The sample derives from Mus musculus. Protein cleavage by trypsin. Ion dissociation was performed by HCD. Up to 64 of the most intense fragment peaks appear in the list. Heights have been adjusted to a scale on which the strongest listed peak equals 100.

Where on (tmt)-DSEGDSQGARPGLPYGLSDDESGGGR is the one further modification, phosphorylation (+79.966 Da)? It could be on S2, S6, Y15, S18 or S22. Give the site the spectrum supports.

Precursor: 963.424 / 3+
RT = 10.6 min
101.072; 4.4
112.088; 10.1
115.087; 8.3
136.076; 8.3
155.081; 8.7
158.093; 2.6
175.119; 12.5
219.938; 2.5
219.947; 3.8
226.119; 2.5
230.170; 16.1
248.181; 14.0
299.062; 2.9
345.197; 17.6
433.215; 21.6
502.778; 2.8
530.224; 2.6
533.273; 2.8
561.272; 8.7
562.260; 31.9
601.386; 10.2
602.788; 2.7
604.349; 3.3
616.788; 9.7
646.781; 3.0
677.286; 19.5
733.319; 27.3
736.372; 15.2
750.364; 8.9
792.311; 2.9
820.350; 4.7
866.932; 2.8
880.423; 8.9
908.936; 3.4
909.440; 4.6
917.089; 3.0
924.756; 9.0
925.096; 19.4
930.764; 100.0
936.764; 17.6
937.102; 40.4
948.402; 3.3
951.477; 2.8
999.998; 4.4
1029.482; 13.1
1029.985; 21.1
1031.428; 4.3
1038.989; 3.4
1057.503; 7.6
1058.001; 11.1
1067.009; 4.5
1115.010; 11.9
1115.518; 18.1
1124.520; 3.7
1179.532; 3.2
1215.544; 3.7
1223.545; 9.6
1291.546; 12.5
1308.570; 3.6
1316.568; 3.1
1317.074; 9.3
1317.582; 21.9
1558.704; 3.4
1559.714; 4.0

S18 bears the modification, and the peptide is (tmt)-DSEGDSQGARPGLPYGLS(ph)DDESGGGR. For b15 2+ at 880.423 and b16 2+ at 908.936, S18 gives a match and placement on Y15 gives none. On the basis of y5 at 433.215, y6 at 562.260 and y7 at 677.286, the site that fits is S18, not S22. Ion(s) b10 2+ at 616.788, b13 2+ at 750.364 and b15 2+ at 880.423: match for S18, no match for S6.

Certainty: very high, 99%
Peak assignments: immonium Q = 101.072, immonium R-NH3 = 112.088, immonium Y = 136.076, int PG = 155.081, y1-NH3 = 158.093, y1 = 175.119, intact tag = 230.170, b1 = 345.197, y5 = 433.215, a3 = 533.273, b3 = 561.272, y6 = 562.260, b10 2+ = 616.788, y7 = 677.286, b5 = 733.319, b13 2+ = 750.364, y8 = 792.311, b6 = 820.350, b15 2+ = 880.423, b16 2+ = 908.936, b16 2+ isotope = 909.440, precursor-H3PO4 3+ = 930.764, b7 = 948.402, y21-H3PO4 2+ = 1029.482, y21-H3PO4 2+ isotope = 1029.985, y11-H3PO4 = 1031.428, b19-H3PO4 2+ = 1057.503, b19-H3PO4 2+ isotope = 1058.001, b20-H3PO4 2+ = 1115.010, y23-H3PO4 2+ = 1115.518, b21-H3PO4 2+ = 1179.532, b10-NH3 = 1215.544, y25-H3PO4 2+ = 1223.545, y13-H3PO4 = 1291.546, y16-H3PO4 = 1558.704, y16-H3PO4 isotope = 1559.714